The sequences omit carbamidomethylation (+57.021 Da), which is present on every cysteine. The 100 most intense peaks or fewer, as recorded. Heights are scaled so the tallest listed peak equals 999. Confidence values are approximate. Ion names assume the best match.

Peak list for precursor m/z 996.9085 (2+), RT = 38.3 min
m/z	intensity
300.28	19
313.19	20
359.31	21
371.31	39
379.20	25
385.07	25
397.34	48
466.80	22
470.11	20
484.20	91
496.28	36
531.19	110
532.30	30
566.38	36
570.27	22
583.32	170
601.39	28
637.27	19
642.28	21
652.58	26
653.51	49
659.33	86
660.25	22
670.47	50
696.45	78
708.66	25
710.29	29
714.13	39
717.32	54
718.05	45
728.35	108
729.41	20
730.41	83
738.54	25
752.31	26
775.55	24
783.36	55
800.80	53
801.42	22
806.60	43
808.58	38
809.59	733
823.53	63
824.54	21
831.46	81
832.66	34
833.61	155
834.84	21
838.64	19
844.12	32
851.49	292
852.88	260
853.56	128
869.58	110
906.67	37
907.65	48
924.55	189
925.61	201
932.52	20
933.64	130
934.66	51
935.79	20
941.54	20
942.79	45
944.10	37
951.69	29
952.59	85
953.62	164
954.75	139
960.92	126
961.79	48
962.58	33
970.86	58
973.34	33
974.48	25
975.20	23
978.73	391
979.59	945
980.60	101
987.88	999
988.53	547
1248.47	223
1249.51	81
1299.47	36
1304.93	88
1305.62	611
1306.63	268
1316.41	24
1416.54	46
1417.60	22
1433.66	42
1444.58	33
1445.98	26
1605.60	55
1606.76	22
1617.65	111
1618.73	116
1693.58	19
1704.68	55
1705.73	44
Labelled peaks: y2 +FK[Label:13C(6)] (300.28) | y3 +A (371.31) | y4 +C (531.19) | y5 +Q (659.33) | y6 +A (730.41) | y7 +T (831.46) | y8++ +C (496.28) | y10 +PC (1248.47) | y11 +G (1305.62) | y12 +Q (1433.66) | y14 +PS (1617.65) | y14++ (809.59) | y15 +S (1704.68) | y15++ (852.88) | b15 (1693.58) | y5-NH3 (642.28) | y8-H2O (973.34) | y12-NH3 (1416.54) | b7-NH3 (728.35) | b12-H2O (1316.41) | b13-H2O (1444.58) | b14-NH3 (1605.60) | parent-H2O++ (987.88) | b7-NH3 isotope (729.41) | y7 isotope (832.66) | y8-H2O isotope (974.48) | y10 isotope (1249.51) | y11 isotope (1306.63) | y12-NH3 isotope (1417.60) | b14-NH3 isotope (1606.76) | y14 isotope (1618.73) | y15 isotope (1705.73)
Proposed sequence: QCSPSQGPCCTAQCAFK[Label:13C(6)], very strong, 99%
PTMs: a heavy SILAC label on K17
Formula: C72[13C]6H123N25O28S4
Calculated monoisotopic mass: 1991.8054 Da
Precursor mass error: -1.5 ppm
Explained intensity: 44%
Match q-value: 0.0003
Protein: Disintegrin and metalloproteinase domain-containing protein 10 (Adam10, O35598)
Location: 503-519
Observed mass: 1991.802 Da

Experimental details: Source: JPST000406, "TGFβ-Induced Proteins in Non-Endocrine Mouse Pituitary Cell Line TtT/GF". Source species: Mus musculus. Recorded for this sample: strain: TtT/GF; material: cultured cells; silac mix: vehicle (light) and SB431542 TGFβ receptor I inhibitor (heavy); fraction: fraction 21. The sample was digested using trypsin. Recorded on LTQ Orbitrap. Low-resolution MS/MS; allow 0.5 m/z on fragment masses.